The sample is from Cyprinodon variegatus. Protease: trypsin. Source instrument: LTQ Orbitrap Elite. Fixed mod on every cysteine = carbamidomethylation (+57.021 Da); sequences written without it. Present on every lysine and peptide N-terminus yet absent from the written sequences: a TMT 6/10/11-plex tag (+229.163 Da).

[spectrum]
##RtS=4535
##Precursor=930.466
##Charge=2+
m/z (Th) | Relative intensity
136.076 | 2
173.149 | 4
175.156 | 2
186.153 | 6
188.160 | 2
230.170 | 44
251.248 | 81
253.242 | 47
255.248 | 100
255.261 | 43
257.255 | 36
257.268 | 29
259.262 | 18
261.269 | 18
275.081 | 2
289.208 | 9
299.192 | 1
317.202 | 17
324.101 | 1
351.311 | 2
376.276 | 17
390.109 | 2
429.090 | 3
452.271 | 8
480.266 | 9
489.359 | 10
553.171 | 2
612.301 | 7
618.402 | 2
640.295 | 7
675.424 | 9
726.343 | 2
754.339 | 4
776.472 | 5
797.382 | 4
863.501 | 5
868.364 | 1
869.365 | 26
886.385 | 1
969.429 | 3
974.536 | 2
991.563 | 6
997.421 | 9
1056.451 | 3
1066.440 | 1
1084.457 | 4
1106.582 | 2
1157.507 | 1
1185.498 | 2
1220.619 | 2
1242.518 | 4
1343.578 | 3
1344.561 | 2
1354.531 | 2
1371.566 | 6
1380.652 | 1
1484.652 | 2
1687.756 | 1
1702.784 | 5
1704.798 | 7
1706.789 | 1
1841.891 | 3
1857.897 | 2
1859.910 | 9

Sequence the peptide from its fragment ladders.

The uncharged mass of the precursor at m/z 930.466 (2+) is 1858.917 Da.

For the y series, read from the C-terminus and start from water plus a proton (19.018):
y1 376.276: +357.258 = K(+229.16)
y2 489.359: +113.083 = L/I
y3 618.402: +129.043 = E
y4 675.424: +57.022 = G
y5 776.472: +101.048 = T
y6 863.501: +87.029 = S
y7 991.563: +128.062 = Q
y8 1106.582: +115.019 = D
y10 1380.652: +274.070 = perhaps C(+57.02) + N (order unknown)
Step from the final y ion to the whole peptide (MH+): 479.27 = perhaps S + Y, after taking off the terminal +229.16 (order unknown)

b series, read from the N-terminus, beginning at a proton (1.007):
b1 317.202: +316.195 = S with the terminal +229.16
b2 480.266: +163.064 = Y
b3 640.295: +160.029 = C(+57.02)
b4 754.339: +114.044 = N
b5 869.365: +115.026 = D
b6 997.421: +128.056 = Q
b7 1084.457: +87.036 = S
b8 1185.498: +101.041 = T
b9 1242.518: +57.020 = G
b10 1371.566: +129.048 = E
b11 1484.652: +113.086 = L/I
Whole peptide (MH+, less water) minus the last b ion: 357.26 = K(+229.16)

Match = SYCNDQSTGEIK, mass (calc.) = 1858.914 Da. Note that the steps do not separate L from I.

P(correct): 99%
Peak labels:
mz,ion
230.170,cleaved tag
869.365,b5
317.202,b1
376.276,y1
489.359,y2
675.424,y4
480.266,b2
1859.910,p
289.208,a1
997.421,b6
452.271,a2
640.295,b3
612.301,a3
991.563,y7
1371.566,b10
776.472,y5
863.501,y6
1084.457,b7
754.339,b4
1242.518,b9
969.429,a6
1343.578,a10
974.536,y7-NH3
390.109,internal-CND
136.076,imm Y
618.402,y3
1106.582,y8
726.343,a4
1484.652,b11
1185.498,b8
553.171,internal-YCND
1354.531,b10-NH3
1380.652,y10
1066.440,b7-H2O
1157.507,a8